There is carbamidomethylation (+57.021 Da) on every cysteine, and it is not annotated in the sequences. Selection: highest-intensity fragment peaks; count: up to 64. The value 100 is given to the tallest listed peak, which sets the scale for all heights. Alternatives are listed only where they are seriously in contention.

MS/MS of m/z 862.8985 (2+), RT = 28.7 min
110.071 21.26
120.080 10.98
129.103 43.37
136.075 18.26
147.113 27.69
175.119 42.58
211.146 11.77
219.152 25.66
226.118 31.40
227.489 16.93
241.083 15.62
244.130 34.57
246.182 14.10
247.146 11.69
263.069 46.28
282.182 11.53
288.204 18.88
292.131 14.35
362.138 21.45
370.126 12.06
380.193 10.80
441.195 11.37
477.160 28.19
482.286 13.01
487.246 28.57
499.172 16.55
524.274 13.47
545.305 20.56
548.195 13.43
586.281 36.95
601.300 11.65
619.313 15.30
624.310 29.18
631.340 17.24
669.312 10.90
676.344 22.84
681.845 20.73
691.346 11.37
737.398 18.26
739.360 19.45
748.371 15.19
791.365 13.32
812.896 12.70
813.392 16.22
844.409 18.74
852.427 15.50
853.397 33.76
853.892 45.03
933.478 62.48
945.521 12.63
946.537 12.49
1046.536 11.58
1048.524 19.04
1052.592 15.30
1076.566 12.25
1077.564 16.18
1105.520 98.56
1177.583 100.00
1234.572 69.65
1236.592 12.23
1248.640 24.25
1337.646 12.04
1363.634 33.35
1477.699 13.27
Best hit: M[Oxidation]DVDAPDIDIHGPEGK (99%)
Calculated mass: 1723.7723 Da; Precursor error: +5.9 ppm; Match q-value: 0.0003; Protein match: AHNAK nucleoprotein (AHNAK, A0A3Q1NE82); Residues: 3056-3071; Taxon: Bos taurus; Measured neutral mass: 1723.782 Da
Fragment annotation: 147.113 -> y1, 487.246 -> y5, 624.310 -> y6, 737.398 -> y7, 852.427 -> y8, 1177.583 -> y11, 1248.640 -> y12, 1363.634 -> y13, 263.069 -> b2, 362.138 -> b3, 477.160 -> b4, 548.195 -> b5, 129.103 -> y1-H2O, 853.892 -> precursor-H2O++, 441.195 -> PDID internal, 110.071 -> immonium H

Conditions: The specimen is from Bos taurus. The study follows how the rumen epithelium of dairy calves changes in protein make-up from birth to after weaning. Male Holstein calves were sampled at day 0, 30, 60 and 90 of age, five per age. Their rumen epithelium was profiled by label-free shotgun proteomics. Experimental condition: strain: Holstein; material: rumen epithelium. Enzyme used for proteolysis: trypsin. Tandem mass spectra were obtained on Q Exactive HF by means of HCD fragmentation.